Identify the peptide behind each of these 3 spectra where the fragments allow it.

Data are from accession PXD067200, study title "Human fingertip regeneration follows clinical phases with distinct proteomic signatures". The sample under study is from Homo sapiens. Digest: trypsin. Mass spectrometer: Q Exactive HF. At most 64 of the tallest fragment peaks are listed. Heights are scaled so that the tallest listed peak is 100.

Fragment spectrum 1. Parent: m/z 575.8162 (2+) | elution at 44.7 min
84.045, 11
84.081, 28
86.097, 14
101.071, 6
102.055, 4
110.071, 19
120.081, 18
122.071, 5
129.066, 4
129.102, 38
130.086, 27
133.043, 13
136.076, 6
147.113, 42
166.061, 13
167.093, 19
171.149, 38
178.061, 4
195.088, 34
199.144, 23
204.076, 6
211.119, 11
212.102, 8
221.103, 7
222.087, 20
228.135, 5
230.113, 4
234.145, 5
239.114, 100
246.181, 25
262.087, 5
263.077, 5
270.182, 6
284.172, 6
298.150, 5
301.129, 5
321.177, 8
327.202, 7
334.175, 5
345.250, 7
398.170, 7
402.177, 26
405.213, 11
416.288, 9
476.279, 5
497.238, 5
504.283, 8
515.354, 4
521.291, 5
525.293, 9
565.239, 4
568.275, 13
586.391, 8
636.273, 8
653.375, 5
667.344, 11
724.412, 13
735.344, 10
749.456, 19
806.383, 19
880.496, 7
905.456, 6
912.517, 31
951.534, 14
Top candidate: THYYAVAVVK [very strong, 99%]
Measured neutral mass: 1149.618 Da
Ions assigned: 84.081 imm. K-17; 110.071 imm. H; 129.102 y1-18; 130.086 y1-17; 136.076 imm. Y; 147.113 y1; 171.149 VV-28 internal; 199.144 VV internal; 211.119 a2; 221.103 b2-18; 239.114 b2; 246.181 y2; 270.182 VAV internal; 301.129 HY internal; 334.175 YAV internal; 345.250 y3; 398.170 YYA internal; 402.177 b3; 405.213 YAVA internal; 416.288 y4; 497.238 YYAV internal; 515.354 y5; 525.293 y9(2+); 565.239 b4; 586.391 y6; 636.273 b5; 735.344 b6; 749.456 y7; 806.383 b7; 905.456 b8; 912.517 y8

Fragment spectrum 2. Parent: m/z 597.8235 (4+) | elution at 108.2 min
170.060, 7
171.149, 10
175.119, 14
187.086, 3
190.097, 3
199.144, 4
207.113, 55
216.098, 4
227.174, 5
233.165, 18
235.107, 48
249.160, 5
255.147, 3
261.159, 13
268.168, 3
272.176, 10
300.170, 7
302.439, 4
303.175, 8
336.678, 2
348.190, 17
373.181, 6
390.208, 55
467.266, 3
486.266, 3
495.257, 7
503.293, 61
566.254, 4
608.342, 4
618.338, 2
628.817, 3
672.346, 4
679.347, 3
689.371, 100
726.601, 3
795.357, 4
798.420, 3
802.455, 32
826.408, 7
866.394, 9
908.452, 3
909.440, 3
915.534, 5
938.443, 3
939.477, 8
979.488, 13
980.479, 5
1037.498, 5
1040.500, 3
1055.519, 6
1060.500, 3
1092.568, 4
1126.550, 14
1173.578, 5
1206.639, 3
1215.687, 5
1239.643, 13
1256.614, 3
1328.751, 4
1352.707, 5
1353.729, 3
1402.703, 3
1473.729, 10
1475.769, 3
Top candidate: AYIFIDEAHITQALIWLSQR [very strong, 99%]
Measured neutral mass: 2387.265 Da
Ions assigned: 175.119 y1; 207.113 a2; 216.098 SQ internal; 227.174 LI internal; 233.165 IF-28 internal; 235.107 b2; 261.159 IF internal; 272.176 IW-28 internal; 300.170 IW internal; 303.175 y2; 336.678 y5-17(2+); 348.190 b3; 373.181 y3-17; 390.208 y3; 467.266 a4; 486.266 y4-17; 495.257 b4; 503.293 y4; 608.342 b5; 628.817 b11-18(2+); 672.346 y5-17; 689.371 y5; 802.455 y6; 915.534 y7; 1060.500 b9; 1173.578 b10; 1215.687 y10; 1256.614 b11-18; 1328.751 y11; 1402.703 b12; 1473.729 b13

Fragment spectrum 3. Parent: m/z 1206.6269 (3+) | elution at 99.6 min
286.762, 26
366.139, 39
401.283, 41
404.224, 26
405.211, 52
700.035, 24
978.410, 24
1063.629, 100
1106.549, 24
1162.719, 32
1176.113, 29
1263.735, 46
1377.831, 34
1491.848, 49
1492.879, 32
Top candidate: LQYFGQSLSGGQDLTM[Oxidation]DGLVDLTVGAQGHVLLLR [weak, 60%]
Measured neutral mass: 3616.859 Da
Ions assigned: 401.283 y3; 405.211 b3; 1063.629 y10; 1263.735 y12; 1491.848 y14